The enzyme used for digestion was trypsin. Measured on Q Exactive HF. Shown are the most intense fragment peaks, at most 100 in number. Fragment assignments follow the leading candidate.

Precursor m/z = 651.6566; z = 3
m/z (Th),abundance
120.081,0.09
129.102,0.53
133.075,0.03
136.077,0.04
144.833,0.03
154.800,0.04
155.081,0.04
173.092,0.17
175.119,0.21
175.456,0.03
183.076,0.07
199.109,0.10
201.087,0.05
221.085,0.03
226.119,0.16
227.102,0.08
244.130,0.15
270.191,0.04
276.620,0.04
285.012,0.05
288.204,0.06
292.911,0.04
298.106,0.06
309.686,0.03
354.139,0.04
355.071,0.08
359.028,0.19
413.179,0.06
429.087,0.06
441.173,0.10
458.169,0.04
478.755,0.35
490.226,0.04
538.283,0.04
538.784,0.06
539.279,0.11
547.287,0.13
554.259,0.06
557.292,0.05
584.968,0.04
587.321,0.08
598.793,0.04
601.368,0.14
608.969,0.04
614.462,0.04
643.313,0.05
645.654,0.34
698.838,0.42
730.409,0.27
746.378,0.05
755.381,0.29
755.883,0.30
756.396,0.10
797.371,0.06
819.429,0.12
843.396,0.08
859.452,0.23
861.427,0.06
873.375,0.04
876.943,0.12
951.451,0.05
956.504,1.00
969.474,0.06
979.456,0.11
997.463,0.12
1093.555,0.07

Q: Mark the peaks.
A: y1 (175.119), y2 (288.204), y5 (601.368), y6 (730.409), y7 (859.452), y8 (956.504), y8 2+ (478.755), y9 (1093.555), y9 2+ (547.287), y12 2+ (698.838), y13 2+ (755.381), y14 2+ (819.429), y15 2+ (876.943), y15 3+ (584.968), b2 (201.087), b5 (557.292), b9 (997.463), y2-H2O (270.191), y9-H2O 2+ (538.283), y13-H2O 2+ (746.378), b2-H2O (183.076), b3-H2O (298.106), b5-H2O (539.279), b9-H2O (979.456), b9-H2O 2+ (490.226), a2 (173.092), p-H2O 3+ (645.654), PE-CO internal (199.109), PE internal (227.102), DK internal (244.130), SEH internal (354.139), SSEH internal (441.173), y9-H2O 2+ isotope (538.784), y13 2+ isotope (755.883)

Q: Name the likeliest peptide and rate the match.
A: EADKISSEHPEEAELIR
Certainty: very high, 99%
Other possibilities: n/a